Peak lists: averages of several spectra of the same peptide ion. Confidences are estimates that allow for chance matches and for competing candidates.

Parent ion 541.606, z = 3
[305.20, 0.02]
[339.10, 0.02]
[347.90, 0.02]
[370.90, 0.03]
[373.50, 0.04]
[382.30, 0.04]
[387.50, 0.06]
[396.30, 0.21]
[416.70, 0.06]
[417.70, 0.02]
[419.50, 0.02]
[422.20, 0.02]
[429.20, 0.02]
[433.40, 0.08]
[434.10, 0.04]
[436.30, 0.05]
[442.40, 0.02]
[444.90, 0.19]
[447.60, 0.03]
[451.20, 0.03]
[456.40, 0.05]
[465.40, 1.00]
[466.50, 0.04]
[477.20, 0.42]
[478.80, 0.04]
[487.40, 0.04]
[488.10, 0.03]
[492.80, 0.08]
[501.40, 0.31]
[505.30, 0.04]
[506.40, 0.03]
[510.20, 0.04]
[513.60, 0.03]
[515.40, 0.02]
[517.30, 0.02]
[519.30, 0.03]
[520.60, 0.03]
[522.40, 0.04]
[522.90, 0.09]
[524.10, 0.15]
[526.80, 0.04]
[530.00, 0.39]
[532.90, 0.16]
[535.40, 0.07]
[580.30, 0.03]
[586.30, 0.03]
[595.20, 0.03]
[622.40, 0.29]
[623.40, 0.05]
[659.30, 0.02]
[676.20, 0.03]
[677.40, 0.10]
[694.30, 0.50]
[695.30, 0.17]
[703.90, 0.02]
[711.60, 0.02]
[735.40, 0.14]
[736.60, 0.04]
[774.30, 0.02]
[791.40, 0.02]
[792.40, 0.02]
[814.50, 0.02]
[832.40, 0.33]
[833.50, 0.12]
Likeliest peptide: VDHVENPPLSTESAK
ID confidence: 99%
Backbone bonds with an ion: 7 of 14
Protein match: Serine palmitoyltransferase 2 (lcb2, Q09925)
Residues: 26-40
Organism: Schizosaccharomyces pombe
Residues whose order the peaks leave open: V1-V4, T11-K15
Labelled peaks: [(396.30, "b7^2"), (416.70, "y8^2"), (444.90, "b8^2"), (451.20, "b4"), (465.40, "y9^2"), (501.40, "b9^2"), (517.30, "y5-H2O"), (522.40, "y10^2"), (535.40, "y5"), (580.30, "b5"), (622.40, "y6"), (623.40, "y6 M+1"), (677.40, "b6-NH3"), (694.30, "b6"), (695.30, "b6 M+1"), (735.40, "y7"), (736.60, "y7 M+1"), (791.40, "b7"), (832.40, "y8"), (833.50, "y8 M+1")]

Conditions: The sample was sourced from Schizosaccharomyces pombe. Peptide fragmentation: CID. Expect fragment mass errors of up to 0.5 m/z.